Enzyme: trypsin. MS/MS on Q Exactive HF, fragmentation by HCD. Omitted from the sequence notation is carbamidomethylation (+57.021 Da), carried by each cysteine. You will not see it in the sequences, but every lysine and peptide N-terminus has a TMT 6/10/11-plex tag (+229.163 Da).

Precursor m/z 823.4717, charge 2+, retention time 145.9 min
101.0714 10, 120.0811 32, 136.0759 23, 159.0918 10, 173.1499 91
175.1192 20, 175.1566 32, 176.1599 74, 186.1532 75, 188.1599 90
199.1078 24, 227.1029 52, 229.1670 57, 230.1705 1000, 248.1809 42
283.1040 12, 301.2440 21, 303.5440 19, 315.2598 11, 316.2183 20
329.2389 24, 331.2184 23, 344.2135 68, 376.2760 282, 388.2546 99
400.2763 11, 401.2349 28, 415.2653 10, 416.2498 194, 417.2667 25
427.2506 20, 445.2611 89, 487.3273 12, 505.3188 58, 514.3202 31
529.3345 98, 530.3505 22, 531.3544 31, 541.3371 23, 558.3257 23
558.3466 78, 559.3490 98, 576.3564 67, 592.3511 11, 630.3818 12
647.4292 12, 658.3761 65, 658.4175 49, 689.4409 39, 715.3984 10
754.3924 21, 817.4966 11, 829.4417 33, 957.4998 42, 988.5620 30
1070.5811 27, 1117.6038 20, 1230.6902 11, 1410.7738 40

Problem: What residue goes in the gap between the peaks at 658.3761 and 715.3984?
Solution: Gap: 57.0223 | Match: glycine (G) | Residue mass: 57.0215

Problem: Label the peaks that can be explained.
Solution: 376.2760 is y1 +K, 505.3188 is y2 +E, 576.3564 is y3 +A, 689.4409 is y4 +L, 817.4966 is y5 +Q, 988.5620 is y7 +GN, 1117.6038 is y8 +E, 1230.6902 is y9 +L, 416.2498 is b1 +W, 529.3345 is b2 +L, 658.3761 is b3 +E, 715.3984 is b4 +G, 829.4417 is b5 +N, 957.4998 is b6 +Q, 1070.5811 is b7 +L, 558.3466 is y3-18, 388.2546 is a1, 630.3818 is a3, 101.0714 is immonium Q, 159.0918 is immonium W, 230.1705 is whole tag

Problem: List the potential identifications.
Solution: WLEGNQLAEK (confidence 99%)

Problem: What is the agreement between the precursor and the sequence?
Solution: Compared with the calculated m/z (823.4693), the error amounts to +2.9 ppm.

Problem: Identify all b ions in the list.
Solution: b1, b2, b3, b4, b5, b6 and b7.

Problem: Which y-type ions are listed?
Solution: y1, y2, y3, y4, y5, y7, y8 and y9.

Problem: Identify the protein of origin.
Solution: Heat shock protein 70 (EMIHUDRAFT_441734, R1DD63), residues 586 to 595; it is shared, with other genes numbering 1.